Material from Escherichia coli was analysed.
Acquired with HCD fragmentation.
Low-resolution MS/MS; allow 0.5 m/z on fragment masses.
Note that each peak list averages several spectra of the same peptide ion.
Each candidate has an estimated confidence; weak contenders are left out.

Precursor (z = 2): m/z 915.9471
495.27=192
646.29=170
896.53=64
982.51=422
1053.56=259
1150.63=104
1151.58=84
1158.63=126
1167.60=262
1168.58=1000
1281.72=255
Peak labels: 495.27: y4 | 646.29: b6-NH3 | 982.51: y9 | 1053.56: y10 | 1150.63: y11-H2O | 1168.58: y11 | 1281.72: y12
Matches:
  SSFNNIN[Deamidated]ASISSINAYK (85%)
Mods: deamidation on N7; Monoisotopic mass: 1829.8796 Da; Share of listed intensity explained: 82%; Protein match: Outer membrane protein TolC (tolC, P02930); Protein positions: 351-367; Species: Escherichia coli